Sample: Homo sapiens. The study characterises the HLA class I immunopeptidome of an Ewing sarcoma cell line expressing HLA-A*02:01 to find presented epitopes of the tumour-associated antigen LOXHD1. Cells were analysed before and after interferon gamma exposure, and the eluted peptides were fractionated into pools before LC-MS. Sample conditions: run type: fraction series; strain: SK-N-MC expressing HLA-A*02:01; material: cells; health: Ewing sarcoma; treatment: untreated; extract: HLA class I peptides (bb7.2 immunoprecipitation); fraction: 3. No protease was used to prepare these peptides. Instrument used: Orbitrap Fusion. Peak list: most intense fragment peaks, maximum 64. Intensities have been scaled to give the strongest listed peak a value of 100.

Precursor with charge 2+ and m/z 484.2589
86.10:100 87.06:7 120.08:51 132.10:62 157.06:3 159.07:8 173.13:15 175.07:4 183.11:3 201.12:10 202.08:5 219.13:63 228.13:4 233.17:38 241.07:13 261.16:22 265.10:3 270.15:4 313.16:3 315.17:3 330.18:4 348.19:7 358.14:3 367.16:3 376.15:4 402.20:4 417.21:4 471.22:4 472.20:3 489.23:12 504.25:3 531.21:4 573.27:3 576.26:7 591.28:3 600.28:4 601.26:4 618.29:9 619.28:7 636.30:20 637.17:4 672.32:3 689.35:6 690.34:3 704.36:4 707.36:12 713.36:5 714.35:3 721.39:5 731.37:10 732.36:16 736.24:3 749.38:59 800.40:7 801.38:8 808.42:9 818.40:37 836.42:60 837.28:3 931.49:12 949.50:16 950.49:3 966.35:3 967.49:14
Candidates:
1) FLSSSNLSL 99%
Modified residues: none
Elemental formula: C43H70N10O15
Monoisotopic mass: 966.5022 Da
Intensity explained: 77%
Bonds covered: 5 of 8
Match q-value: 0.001
Taxon: Homo sapiens
Neutral mass: 966.503 Da
Residues the ladder does not order: F1-L2, S4-N6
Assigned peaks: {"immonium L/I": 86.10, "immonium N": 87.06, "immonium F": 120.08, "y1+": 132.10, "internal SS-H2O": 157.06, "internal SS": 175.07, "y2-H2O+": 201.12, "internal SN": 202.08, "y2+": 219.13, "internal NL": 228.13, "a2+": 233.17, "b2+": 261.16, "internal SNL": 315.17, "b3-H2O+": 330.18, "b3+": 348.19, "internal SSSN": 376.15, "internal SSNL": 402.20, "b4-H2O+": 417.21, "b5-H2O+": 504.25, "b6-H2O+": 618.29, "b6-NH3+": 619.28, "b6+": 636.30, "y7-H2O+": 689.35, "y7+": 707.36, "a7+": 721.39, "b7-H2O+": 731.37, "b7-NH3+": 732.36, "b7+": 749.38, "a8+": 808.42, "b8-H2O+": 818.40, "b8+": 836.42}